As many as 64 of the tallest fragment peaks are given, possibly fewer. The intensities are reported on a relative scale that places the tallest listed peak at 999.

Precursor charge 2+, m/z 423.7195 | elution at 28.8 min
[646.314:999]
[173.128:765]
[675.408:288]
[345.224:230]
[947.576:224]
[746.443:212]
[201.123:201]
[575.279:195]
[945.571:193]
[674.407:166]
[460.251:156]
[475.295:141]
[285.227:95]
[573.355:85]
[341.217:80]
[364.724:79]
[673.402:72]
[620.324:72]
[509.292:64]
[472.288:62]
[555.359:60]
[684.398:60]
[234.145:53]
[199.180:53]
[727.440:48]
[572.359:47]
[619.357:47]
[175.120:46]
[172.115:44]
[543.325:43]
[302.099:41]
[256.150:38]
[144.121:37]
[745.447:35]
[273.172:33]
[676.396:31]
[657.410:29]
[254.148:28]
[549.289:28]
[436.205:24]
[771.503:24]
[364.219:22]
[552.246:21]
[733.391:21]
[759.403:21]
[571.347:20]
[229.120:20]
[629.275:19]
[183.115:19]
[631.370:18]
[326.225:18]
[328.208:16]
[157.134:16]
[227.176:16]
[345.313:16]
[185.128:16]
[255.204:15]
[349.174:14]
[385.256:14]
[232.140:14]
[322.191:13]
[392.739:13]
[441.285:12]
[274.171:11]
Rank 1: SLADDLGR [very high]
Mods: none
Formula: C34H59N11O14
Calculated mass: 845.4243 Da
Explained intensity: 49%
Cleavages seen: 7 of 7
From protein: Heat shock protein 23 (Hsp23, P02516)
Protein's organism: Drosophila melanogaster
Specificity: one end was not made by the enzyme
Residues the ladder does not order: none
Annotation: 157.134 internal LA-CO, 173.128 a2, 175.120 y1, 183.115 b2-H2O, 185.128 internal LA, 201.123 b2, 229.120 internal DL, 232.140 y2, 254.148 b3-H2O, 302.099 internal ADD, 345.224 y3, 460.251 y4, 575.279 y5, 646.314 y6, 759.403 y7

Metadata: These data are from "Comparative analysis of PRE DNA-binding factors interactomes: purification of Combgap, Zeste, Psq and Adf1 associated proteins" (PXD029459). The analysed material came from Drosophila melanogaster. Affinity purification coupled to mass spectrometry was used to identify proteins associated with four Polycomb Response Element DNA-binding factors (Combgap, Psq, Zeste and Adf1) in Drosophila. Nuclear extracts from S2 cells were immunoprecipitated with polyclonal antibodies against each factor or with non-immune rabbit IgG as a control, each in triplicate. Sample conditions: strain: S2 cells; material: nuclear extract; extract: immunoprecipitation eluate. For digestion, trypsin was used. For these measurements the instrument was Orbitrap Fusion Lumos.